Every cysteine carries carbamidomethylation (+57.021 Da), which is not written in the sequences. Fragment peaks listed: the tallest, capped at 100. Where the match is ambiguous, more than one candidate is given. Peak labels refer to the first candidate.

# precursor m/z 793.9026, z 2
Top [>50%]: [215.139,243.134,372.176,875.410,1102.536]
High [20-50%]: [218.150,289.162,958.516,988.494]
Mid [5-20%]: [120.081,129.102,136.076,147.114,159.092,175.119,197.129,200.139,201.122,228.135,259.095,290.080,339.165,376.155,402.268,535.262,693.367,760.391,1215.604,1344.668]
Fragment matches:
147.11  y1
218.15  y2
402.27  y4
875.41  y8
988.49  y9
1102.54  y10
1344.67  y12
243.13  b2
372.18  b3
129.10  y1-H2O
200.14  y2-H2O
201.12  y2-NH3
215.14  a2
228.14  internal IN
Ranked matches:
* LEEINLDENDAIAK - 0.99
Modified residues: none
Error: +4.5 ppm
Share of listed intensity explained: 74%
Backbone bonds with an ion: 8 of 13
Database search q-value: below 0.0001
From protein: EF-hand domain-containing protein (LOC101263533, A0A3Q7HHB8)
Species: Solanum lycopersicum
Observed mass: 1585.791 Da
Order taken from the database: L1-E2, D7-D10, A11-I12

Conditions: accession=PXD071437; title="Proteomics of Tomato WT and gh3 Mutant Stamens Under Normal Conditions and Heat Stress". The sample analysed here came from Solanum lycopersicum. Sample details: strain: Micro-Tom; material: stamens from 10 mm floral buds. Proteolytic enzyme: trypsin. The peptides were measured on Q Exactive.